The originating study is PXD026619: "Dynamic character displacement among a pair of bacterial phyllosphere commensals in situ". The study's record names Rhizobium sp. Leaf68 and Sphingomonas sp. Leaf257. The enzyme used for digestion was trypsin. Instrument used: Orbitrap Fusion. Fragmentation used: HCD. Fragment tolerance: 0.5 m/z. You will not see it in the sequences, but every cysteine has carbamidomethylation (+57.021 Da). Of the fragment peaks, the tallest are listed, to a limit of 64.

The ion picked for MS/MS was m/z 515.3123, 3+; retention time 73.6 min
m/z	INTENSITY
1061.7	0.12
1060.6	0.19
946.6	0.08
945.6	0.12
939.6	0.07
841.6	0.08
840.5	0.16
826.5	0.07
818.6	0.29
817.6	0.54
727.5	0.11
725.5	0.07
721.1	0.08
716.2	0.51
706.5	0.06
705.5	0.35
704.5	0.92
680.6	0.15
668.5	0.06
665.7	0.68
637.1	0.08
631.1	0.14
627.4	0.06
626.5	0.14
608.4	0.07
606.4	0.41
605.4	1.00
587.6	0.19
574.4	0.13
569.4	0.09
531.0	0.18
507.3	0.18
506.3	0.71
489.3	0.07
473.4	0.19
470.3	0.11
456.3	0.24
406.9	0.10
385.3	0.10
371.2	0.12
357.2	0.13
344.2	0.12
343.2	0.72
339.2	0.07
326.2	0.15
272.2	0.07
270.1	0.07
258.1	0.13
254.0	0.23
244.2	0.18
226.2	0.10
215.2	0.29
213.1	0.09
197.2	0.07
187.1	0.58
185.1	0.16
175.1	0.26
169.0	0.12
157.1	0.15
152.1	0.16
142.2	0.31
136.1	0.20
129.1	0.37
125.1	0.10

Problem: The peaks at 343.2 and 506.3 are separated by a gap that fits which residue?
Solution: They sit 163.1 apart, and that matches tyrosine (Y) (residue mass 163.1).

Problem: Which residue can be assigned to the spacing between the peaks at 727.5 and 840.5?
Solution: A gap of 113.0 fits leucine or isoleucine (L/I), residue mass 113.1.

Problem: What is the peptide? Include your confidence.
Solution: LTGVIDKLVVYPAR 0.99

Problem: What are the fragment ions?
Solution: 136.1 immonium Y; 157.1 y1-H2O; 175.1 y1; 187.1 a2; 197.2 b2-H2O; 215.2 b2; 244.2 a3; 272.2 b3; 326.2 y3-NH3; 343.2 y3; 371.2 b4; 456.3 a5; 470.3 b9++; 473.4 y8++; 489.3 y4-NH3; 506.3 y4; 507.3 y4 isotope; 531.0 y9++; 587.6 y10++; 605.4 y5; 606.4 y5 isotope; 637.1 y11++; 665.7 y12++; 704.5 y6; 705.5 y6 isotope; 716.2 y13++; 727.5 b7; 817.6 y7; 818.6 y7 isotope; 840.5 b8; 841.6 b8 isotope; 939.6 b9; 945.6 y8; 946.6 y8 isotope; 1060.6 y9; 1061.7 y9 isotope